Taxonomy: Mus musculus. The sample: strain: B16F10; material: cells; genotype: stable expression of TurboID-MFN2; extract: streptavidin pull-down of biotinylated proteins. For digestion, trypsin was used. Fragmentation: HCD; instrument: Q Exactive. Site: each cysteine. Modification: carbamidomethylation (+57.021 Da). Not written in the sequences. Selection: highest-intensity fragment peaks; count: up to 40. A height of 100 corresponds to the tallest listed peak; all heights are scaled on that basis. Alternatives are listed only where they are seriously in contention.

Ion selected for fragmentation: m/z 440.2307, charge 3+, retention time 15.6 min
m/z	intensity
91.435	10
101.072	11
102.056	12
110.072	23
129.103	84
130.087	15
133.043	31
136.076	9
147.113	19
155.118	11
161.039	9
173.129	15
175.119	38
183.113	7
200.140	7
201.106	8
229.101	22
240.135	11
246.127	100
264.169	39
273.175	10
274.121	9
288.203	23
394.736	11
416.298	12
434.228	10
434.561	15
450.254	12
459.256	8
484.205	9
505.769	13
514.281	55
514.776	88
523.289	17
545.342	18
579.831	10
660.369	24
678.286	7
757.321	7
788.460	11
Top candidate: CIQEKDEKLR
Reliability: near certain
Mods: only the fixed ones | Molecular formula: C54H95N17O19S | Calculated mass: 1317.6711 Da | Error: -0.6 ppm | Share of listed intensity explained: 68% | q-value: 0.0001 | Protein: Kinectin (Ktn1, Q61595) | Taxon: Mus musculus | Precursor neutral mass: 1317.670 Da | Order taken from the database: none
Assignments:
91.435	10	n/a
101.072	11	imm(Q)
102.056	12	imm(E)
110.072	23	n/a
129.103	84	n/a
130.087	15	n/a
133.043	31	a1
136.076	9	n/a
147.113	19	n/a
155.118	11	n/a
161.039	9	n/a
173.129	15	n/a
175.119	38	y1
183.113	7	n/a
200.140	7	y3-17^2+
201.106	8	n/a
229.101	22	n/a
240.135	11	n/a
246.127	100	a2
264.169	39	y4-18^2+
273.175	10	y4^2+
274.121	9	b2
288.203	23	y2
394.736	11	y6^2+
416.298	12	y3
434.228	10	precursor-18^3+
434.561	15	precursor-17^3+
450.254	12	y7-18^2+
459.256	8	y7^2+
484.205	9	n/a
505.769	13	n/a
514.281	55	y8-18^2+
514.776	88	y8-17^2+
523.289	17	y8^2+
545.342	18	y4
579.831	10	y9^2+
660.369	24	y5
678.286	7	n/a
757.321	7	b6-17
788.460	11	y6